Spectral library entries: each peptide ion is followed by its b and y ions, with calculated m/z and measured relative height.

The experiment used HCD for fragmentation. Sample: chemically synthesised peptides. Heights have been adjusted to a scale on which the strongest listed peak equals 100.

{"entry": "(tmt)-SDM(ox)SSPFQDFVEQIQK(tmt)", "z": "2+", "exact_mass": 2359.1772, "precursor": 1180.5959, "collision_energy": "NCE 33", "peaks": [[317.202, 15.4, "b1"], [376.276, 84.6, "y1"], [432.229, 100.0, "b2"], [504.334, 92.3, "y2"], [579.265, 15.4, "b3"], [617.418, 42.3, "y3"], [666.297, 19.2, "b4"], [745.477, 46.1, "y4"], [753.329, 50.0, "b5"], [874.520, 53.9, "y5"], [973.588, 23.1, "y6"], [997.450, 7.7, "b7"], [1120.656, 53.9, "y7"], [1125.508, 7.7, "b8"], [1235.683, 19.2, "y8"], [1240.535, 23.1, "b9"], [1363.742, 15.4, "y9"], [1387.604, 7.7, "b10"], [1607.863, 30.8, "y11"]]}

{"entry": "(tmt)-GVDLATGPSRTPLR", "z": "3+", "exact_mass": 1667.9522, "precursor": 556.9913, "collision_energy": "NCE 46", "peaks": [[175.119, 41.0, "y1"], [287.192, 8.0, "b1"], [288.203, 2.0, "y2"], [385.256, 11.0, "y3"], [386.260, 13.0, "b2"], [413.748, 1.0, "y7++"], [486.303, 7.0, "y4"], [501.287, 100.0, "b3"], [528.301, 2.0, "y10++"], [584.844, 7.0, "y11++"], [592.335, 2.0, "b10++"], [614.371, 32.0, "b4"], [642.357, 1.0, "y12++"], [642.859, 1.0, "b11++"], [685.408, 13.0, "b5"], [786.456, 2.0, "b6"], [843.477, 3.0, "b7"]]}

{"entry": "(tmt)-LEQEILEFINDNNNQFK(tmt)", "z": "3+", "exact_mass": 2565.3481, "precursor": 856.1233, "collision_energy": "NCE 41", "peaks": [[343.254, 15.0, "b1"], [376.276, 46.0, "y1"], [472.297, 16.0, "b2"], [523.344, 36.0, "y2"], [600.355, 21.0, "b3"], [651.403, 13.0, "y3"], [729.398, 100.0, "b4"], [765.446, 10.0, "y4"], [842.482, 66.0, "b5"], [879.489, 5.0, "y5"], [955.566, 29.0, "b6"], [993.531, 4.0, "y6"], [1084.609, 44.0, "b7"], [1108.558, 3.0, "y7"], [1222.601, 4.0, "y8"], [1231.677, 9.0, "b8"]]}